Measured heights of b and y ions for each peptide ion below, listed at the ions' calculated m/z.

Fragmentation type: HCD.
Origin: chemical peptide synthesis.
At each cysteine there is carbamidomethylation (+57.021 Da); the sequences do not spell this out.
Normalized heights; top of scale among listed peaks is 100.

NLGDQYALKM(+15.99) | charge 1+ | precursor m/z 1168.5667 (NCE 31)
166.05, 12 (y_1)
228.13, 33 (b_2)
285.16, 12 (b_3)
294.15, 78 (y_2)
400.18, 36 (b_4)
407.23, 54 (y_3)
478.27, 55 (y_4)
528.24, 45 (b_5)
641.33, 37 (y_5)
691.30, 62 (b_6)
762.34, 100 (b_7)
769.39, 23 (y_6)
875.43, 49 (b_8)
884.42, 10 (y_7)
941.44, 19 (y_8)
1003.52, 21 (b_9)
1054.52, 10 (y_9)

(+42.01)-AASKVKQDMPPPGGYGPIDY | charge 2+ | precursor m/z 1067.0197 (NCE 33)
182.08, 2 (y_1)
185.09, 10 (b_2)
272.12, 15 (b_3)
297.11, 10 (y_2)
400.22, 14 (b_4)
410.19, 2 (y_3)
499.29, 42 (b_5)
507.24, 37 (y_4)
564.27, 23 (y_5)
627.38, 6 (b_6)
703.86, 3 (b_14++)
727.33, 7 (y_6)
755.44, 8 (b_7)
784.35, 3 (y_7)
813.90, 4 (b_16++)
841.37, 5 (y_8)
862.43, 3 (b_17++)
870.47, 22 (b_8)
938.43, 42 (y_9)
976.48, 8 (b_19++)
1001.51, 65 (b_9)
1035.48, 87 (y_10)
1098.56, 21 (b_10)
1132.53, 100 (y_11)
1195.61, 10 (b_11)
1263.57, 3 (y_12)
1349.69, 7 (b_13)
1406.71, 7 (b_14)
1569.77, 17 (b_15)
1626.79, 11 (b_16)
1634.75, 3 (y_15)

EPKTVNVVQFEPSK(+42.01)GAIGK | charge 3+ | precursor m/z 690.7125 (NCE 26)
147.11, 1 (y_1)
204.13, 10 (y_2)
317.22, 4 (y_3)
384.72, 2 (b_7++)
400.24, 37 (y_8++)
445.28, 7 (y_5)
498.28, 7 (b_9++)
555.31, 1 (b_5)
571.81, 4 (b_10++)
602.32, 4 (y_11++)
615.38, 4 (y_6)
636.34, 2 (b_11++)
669.36, 7 (b_6)
702.41, 5 (y_7)
768.43, 16 (b_7)
799.47, 100 (y_8)
867.49, 9 (b_8)
928.51, 19 (y_9)
995.55, 8 (b_9)
1075.58, 33 (y_10)
1203.64, 19 (y_11)
1271.66, 2 (b_11)

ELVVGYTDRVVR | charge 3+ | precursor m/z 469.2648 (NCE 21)
243.13, 7 (b_2)
265.18, 2 (y_4++)
342.20, 2 (b_3)
373.22, 4 (y_6++)
454.75, 6 (y_7++)
483.26, 100 (y_8++)
532.80, 72 (y_9++)
582.33, 43 (y_10++)
638.87, 1 (y_11++)

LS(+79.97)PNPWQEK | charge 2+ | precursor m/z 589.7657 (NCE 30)
147.11, 17 (y_1)
276.16, 7 (y_2)
281.09, 27 (b_2)
344.18, 4 (y_5++)
401.20, 7 (y_6++)
404.21, 7 (y_3)
492.19, 3 (b_4)
687.35, 100 (y_5)
1065.44, 3 (y_8)

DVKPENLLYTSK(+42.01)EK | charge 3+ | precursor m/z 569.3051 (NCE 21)
147.11, 1 (y_1)
215.10, 2 (b_2)
276.16, 2 (y_2)
317.67, 5 (y_5++)
342.17, 2 (b_6++)
398.71, 23 (b_7++)
399.21, 22 (y_6++)
446.26, 5 (y_3)
455.26, 15 (b_8++)
455.75, 6 (y_7++)
533.29, 14 (y_4)
536.79, 6 (b_9++)
569.29, 76 (b_5)
587.31, 2 (b_10++)
634.34, 41 (y_5)
683.34, 26 (b_6)
746.41, 8 (y_12++)
796.42, 62 (b_7)
797.40, 100 (y_6)
909.50, 28 (b_8)
910.49, 16 (y_7)

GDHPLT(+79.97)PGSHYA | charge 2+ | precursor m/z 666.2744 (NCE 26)
253.12, 13 (y_2)
310.11, 90 (b_3)
390.18, 12 (y_3)
407.17, 5 (b_4)
511.72, 13 (y_9++)
534.23, 2 (y_5)
540.22, 42 (b_10++)
580.25, 31 (y_10++)
621.75, 31 (b_11++)
631.28, 100 (y_6)
637.76, 3 (y_11++)
701.27, 9 (b_6)
812.30, 5 (y_7)
855.34, 3 (b_8)
1022.43, 51 (y_9)
1079.43, 5 (b_10)

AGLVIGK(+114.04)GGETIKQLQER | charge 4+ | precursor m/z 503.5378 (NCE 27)
129.07, 6 (b_2)
175.12, 3 (y_1)
242.15, 31 (b_3)
304.16, 1 (y_2)
337.19, 1 (y_5++)
341.22, 18 (b_4)
401.23, 7 (y_6++)
432.22, 4 (y_3)
454.30, 4 (b_5)
457.77, 2 (y_7++)
500.94, 22 (y_12+++)
508.30, 10 (y_8++)
519.95, 51 (y_13+++)
545.30, 6 (y_4)
557.64, 100 (y_14+++)
572.82, 3 (y_9++)
590.67, 38 (y_15+++)
601.33, 10 (y_10++)
628.36, 8 (y_16+++)
629.84, 76 (y_11++)
647.37, 14 (y_17+++)
673.36, 11 (y_5)
750.91, 15 (y_12++)
779.42, 87 (y_13++)
801.46, 6 (y_6)
835.96, 30 (y_14++)
885.50, 5 (y_15++)